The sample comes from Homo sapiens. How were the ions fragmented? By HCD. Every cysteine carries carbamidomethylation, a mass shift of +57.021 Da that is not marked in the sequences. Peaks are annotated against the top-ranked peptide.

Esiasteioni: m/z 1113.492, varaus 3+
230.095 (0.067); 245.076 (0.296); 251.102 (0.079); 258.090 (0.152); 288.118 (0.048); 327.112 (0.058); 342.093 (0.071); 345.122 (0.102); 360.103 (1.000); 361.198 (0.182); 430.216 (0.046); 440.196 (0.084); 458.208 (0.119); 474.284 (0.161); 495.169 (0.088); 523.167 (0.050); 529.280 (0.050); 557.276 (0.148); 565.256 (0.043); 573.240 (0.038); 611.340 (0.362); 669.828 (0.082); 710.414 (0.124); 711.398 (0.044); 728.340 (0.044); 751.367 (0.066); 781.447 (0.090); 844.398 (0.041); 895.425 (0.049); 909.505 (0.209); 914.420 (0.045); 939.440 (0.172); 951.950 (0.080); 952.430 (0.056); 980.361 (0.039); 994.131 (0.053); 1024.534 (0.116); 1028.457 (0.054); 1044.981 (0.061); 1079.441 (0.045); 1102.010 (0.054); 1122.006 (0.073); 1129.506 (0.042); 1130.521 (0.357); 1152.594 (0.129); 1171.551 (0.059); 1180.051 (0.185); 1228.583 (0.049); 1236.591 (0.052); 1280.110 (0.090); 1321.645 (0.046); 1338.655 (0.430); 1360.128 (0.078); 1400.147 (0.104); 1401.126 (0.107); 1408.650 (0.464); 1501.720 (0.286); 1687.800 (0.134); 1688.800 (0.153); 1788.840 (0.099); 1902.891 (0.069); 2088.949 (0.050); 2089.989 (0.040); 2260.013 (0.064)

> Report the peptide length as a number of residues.
Residues: 27.

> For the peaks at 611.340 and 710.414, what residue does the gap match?
The gap is 99.074, which matches valine (V), residue mass 99.068.

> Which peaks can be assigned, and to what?
y2 = 361.20 | y3 = 474.28 | y4 = 611.34 | y5 = 710.41 | y6 = 781.45 | y7 = 909.51 | y8 = 1024.53 | y9 = 1152.59 | y11 = 1338.66 | y11++ = 669.83 | y12 = 1501.72 | y12++ = 751.37 | y13 = 1687.80 | y13++ = 844.40 | y14 = 1788.84 | y15 = 1902.89 | y15++ = 951.95 | y16 = 2088.95 | y16++ = 1044.98 | y17++ = 1102.01 | y18 = 2260.01 | y18++ = 1130.52 | y19++ = 1180.05 | y20++ = 1236.59 | y21++ = 1280.11 | y22++ = 1360.13 | y23++ = 1408.65 | b2 = 245.08 | b3 = 360.10 | b4 = 523.17 | b8 = 980.36 | b9 = 1079.44 | y18-NH3++ = 1122.01 | y19-NH3++ = 1171.55 | y23-NH3++ = 1400.15 | b3-H2O = 342.09 | a4 = 495.17 | int PC-CO = 230.10 | int PC = 258.09 | int PCS-H2O = 327.11 | int PCS = 345.12 | int PCSL = 458.21 | int PCSLV = 557.28 | y13 M+1 = 1688.80

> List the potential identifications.
DEDYPCSLVGNWNTWYGEQDQAVHLWR
Probability correct: 0.99
Lower-ranked matches: none close